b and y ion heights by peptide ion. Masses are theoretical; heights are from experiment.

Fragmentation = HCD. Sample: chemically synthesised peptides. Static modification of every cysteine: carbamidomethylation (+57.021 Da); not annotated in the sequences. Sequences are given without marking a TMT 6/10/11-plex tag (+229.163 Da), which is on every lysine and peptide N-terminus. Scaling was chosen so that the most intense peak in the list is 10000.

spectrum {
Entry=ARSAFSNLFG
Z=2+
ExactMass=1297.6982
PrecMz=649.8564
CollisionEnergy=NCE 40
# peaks
m/z 223.108: 2600 = y2
m/z 301.207: 400 = b1
m/z 381.727: 500 = b5(2+)
m/z 425.243: 2000 = b6(2+)
m/z 457.308: 400 = b2
m/z 482.264: 10000 = b7(2+)
m/z 538.806: 1300 = b8(2+)
m/z 544.340: 200 = b3
m/z 612.340: 200 = b9(2+)
m/z 615.378: 200 = b4
m/z 762.446: 300 = b5
m/z 849.478: 900 = b6
m/z 963.521: 4399 = b7
m/z 1076.605: 200 = b8
}

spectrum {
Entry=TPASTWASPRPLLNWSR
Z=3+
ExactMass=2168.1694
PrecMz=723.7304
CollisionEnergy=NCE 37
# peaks
m/z 175.119: 5454 = y1
m/z 262.151: 454 = y2
m/z 331.218: 5684 = b1
m/z 443.251: 454 = y7(2+)
m/z 448.230: 227 = y3
m/z 499.308: 682 = b3
m/z 562.273: 454 = y4
m/z 569.828: 909 = y9(2+)
m/z 586.340: 1136 = b4
m/z 613.344: 227 = y10(2+)
m/z 642.849: 909 = b10(2+)
m/z 648.862: 454 = y11(2+)
m/z 675.357: 909 = y5
m/z 687.387: 4319 = b5
m/z 741.902: 682 = y12(2+)
m/z 747.917: 454 = b12(2+)
m/z 788.441: 682 = y6
m/z 804.459: 1136 = b13(2+)
m/z 835.942: 454 = y14(2+)
m/z 861.480: 3181 = b14(2+)
m/z 871.460: 682 = y15(2+)
m/z 873.467: 1136 = b6
m/z 885.494: 5454 = y7
m/z 919.987: 10000 = y16(2+)
m/z 944.504: 1364 = b7
m/z 954.520: 1364 = b15(2+)
m/z 998.036: 1818 = b16(2+)
m/z 1031.536: 909 = b8
m/z 1138.648: 454 = y9
m/z 1225.680: 454 = y10
}

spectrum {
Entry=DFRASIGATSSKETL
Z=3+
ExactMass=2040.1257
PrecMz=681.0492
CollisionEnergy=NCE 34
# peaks
m/z 132.102: 1177 = y1
m/z 233.150: 1177 = y2
m/z 324.687: 2354 = b3(2+)
m/z 345.197: 10000 = b1
m/z 403.722: 1765 = b5(2+)
m/z 460.264: 588 = b6(2+)
m/z 488.774: 1177 = b7(2+)
m/z 492.266: 588 = b2
m/z 524.293: 1177 = b8(2+)
m/z 574.817: 1177 = b9(2+)
m/z 648.367: 588 = b3
m/z 719.450: 588 = y4
m/z 806.482: 1177 = y5
m/z 848.975: 1765 = y14(2+)
m/z 893.514: 1177 = y6
m/z 994.562: 588 = y7
m/z 1122.620: 588 = y9
}

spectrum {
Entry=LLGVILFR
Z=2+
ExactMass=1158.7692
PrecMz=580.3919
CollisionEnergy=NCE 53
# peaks
m/z 175.119: 6401 = y1
m/z 322.187: 1100 = y2
m/z 343.254: 4399 = b1
m/z 435.271: 700 = y3
m/z 456.338: 2600 = b2
m/z 513.360: 10000 = b3
m/z 548.355: 300 = y4
m/z 612.428: 4299 = b4
m/z 704.445: 400 = y6
m/z 725.512: 600 = b5
m/z 817.529: 300 = y7
}

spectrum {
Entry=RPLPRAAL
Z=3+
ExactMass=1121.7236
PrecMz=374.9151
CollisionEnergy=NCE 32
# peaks
m/z 132.102: 2800 = y1
m/z 193.639: 4700 = b1(2+)
m/z 203.139: 800 = y2
m/z 242.166: 200 = b2(2+)
m/z 264.169: 300 = y5(2+)
m/z 298.708: 1899 = b3(2+)
m/z 347.234: 500 = b4(2+)
m/z 369.237: 8599 = y7(2+)
m/z 386.271: 700 = b1
m/z 425.285: 200 = b5(2+)
m/z 430.277: 500 = y4
m/z 496.322: 200 = b7(2+)
m/z 527.330: 10000 = y5
m/z 640.414: 400 = y6
m/z 737.467: 3401 = y7
}

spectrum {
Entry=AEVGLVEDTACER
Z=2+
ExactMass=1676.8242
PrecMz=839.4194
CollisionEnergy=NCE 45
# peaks
m/z 175.119: 7700 = y1
m/z 301.207: 6201 = b1
m/z 304.162: 1300 = y2
m/z 430.250: 10000 = b2
m/z 464.192: 800 = y3
m/z 529.318: 2600 = b3
m/z 535.229: 1100 = y4
m/z 586.340: 8799 = b4
m/z 636.277: 5298 = y5
m/z 699.424: 5898 = b5
m/z 751.304: 800 = y6
m/z 798.492: 1400 = b6
m/z 880.346: 300 = y7
m/z 927.535: 400 = b7
m/z 979.415: 300 = y8
m/z 1042.562: 800 = b8
m/z 1149.521: 300 = y10
m/z 1248.589: 200 = y11
}

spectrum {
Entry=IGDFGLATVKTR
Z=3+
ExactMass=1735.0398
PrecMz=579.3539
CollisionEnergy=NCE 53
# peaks
m/z 175.119: 3401 = y1
m/z 276.167: 900 = y2
m/z 343.254: 1801 = b1
m/z 400.276: 1300 = b2
m/z 452.793: 100 = y6(2+)
m/z 515.303: 10000 = b3
m/z 611.379: 200 = y9(2+)
m/z 633.424: 300 = y3
m/z 662.371: 1600 = b4
m/z 719.393: 3899 = b5
m/z 732.493: 300 = y4
m/z 832.477: 800 = b6
m/z 833.541: 400 = y5
m/z 903.514: 400 = b7
m/z 904.578: 400 = y6
m/z 1074.683: 300 = y8
}

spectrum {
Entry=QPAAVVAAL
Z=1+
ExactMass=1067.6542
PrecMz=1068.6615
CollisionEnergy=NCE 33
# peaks
m/z 203.139: 100 = y2
m/z 358.229: 10000 = b1
m/z 455.282: 600 = b2
m/z 526.319: 2600 = b3
m/z 597.356: 7002 = b4
m/z 696.424: 8198 = b5
m/z 711.440: 800 = y8
m/z 795.493: 5400 = b6
m/z 866.530: 3999 = b7
m/z 937.567: 2100 = b8
}

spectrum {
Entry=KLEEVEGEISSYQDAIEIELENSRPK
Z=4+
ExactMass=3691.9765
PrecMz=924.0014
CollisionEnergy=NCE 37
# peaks
m/z 294.218: 298 = b1(2+)
m/z 350.760: 149 = b2(2+)
m/z 376.276: 448 = y1
m/z 415.281: 746 = b3(2+)
m/z 415.756: 448 = y5(2+)
m/z 473.328: 1791 = y2
m/z 479.802: 2537 = b4(2+)
m/z 529.337: 1642 = b5(2+)
m/z 536.819: 746 = y7(2+)
m/z 587.428: 298 = b1
m/z 593.858: 2986 = b6(2+)
m/z 601.341: 597 = y8(2+)
m/z 622.369: 2239 = b7(2+)
m/z 657.883: 1343 = y9(2+)
m/z 686.890: 10000 = b8(2+)
m/z 700.512: 149 = b2
m/z 716.462: 298 = y4
m/z 722.404: 1791 = y10(2+)
m/z 743.432: 3730 = b9(2+)
m/z 778.946: 1642 = y11(2+)
m/z 786.948: 2090 = b10(2+)
m/z 814.464: 2537 = y12(2+)
m/z 829.555: 298 = b3
m/z 830.464: 1343 = b11(2+)
m/z 871.978: 2239 = y13(2+)
m/z 911.996: 298 = b12(2+)
m/z 936.007: 1493 = y14(2+)
m/z 958.597: 597 = b4
m/z 959.547: 746 = y6
m/z 976.025: 597 = b13(2+)
m/z 1017.539: 1045 = y15(2+)
m/z 1033.538: 1343 = b14(2+)
m/z 1057.666: 448 = b5
m/z 1061.055: 1493 = y16(2+)
m/z 1069.057: 746 = b15(2+)
m/z 1072.631: 1045 = y7
m/z 1104.571: 2239 = y17(2+)
m/z 1125.599: 298 = b16(2+)
m/z 1161.113: 746 = y18(2+)
m/z 1186.708: 597 = b6
m/z 1190.120: 298 = b17(2+)
m/z 1201.674: 1343 = y8
m/z 1243.730: 298 = b7
m/z 1254.145: 448 = y20(2+)
m/z 1314.758: 1045 = y9
m/z 1318.666: 298 = y21(2+)
m/z 1372.772: 1045 = b8
m/z 1443.800: 1343 = y10
m/z 1485.856: 298 = b9
m/z 1556.885: 298 = y11
m/z 1572.889: 149 = b10
m/z 1627.922: 298 = y12
}

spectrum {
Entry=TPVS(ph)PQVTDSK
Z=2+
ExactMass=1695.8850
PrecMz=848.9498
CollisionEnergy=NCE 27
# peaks
m/z 331.218: 8701 = b1
m/z 376.276: 600 = y1
m/z 463.308: 6802 = y2
m/z 527.339: 1300 = b3
m/z 578.335: 1100 = y3
m/z 679.382: 2000 = y4
m/z 683.844: 3501 = y10(2+)
m/z 694.337: 600 = b4
m/z 778.451: 1500 = y5
m/z 919.449: 300 = b6
m/z 1003.562: 10000 = y7
m/z 1018.517: 500 = b7
m/z 1170.561: 300 = y8
m/z 1234.592: 1200 = b9
m/z 1366.682: 1100 = y10
}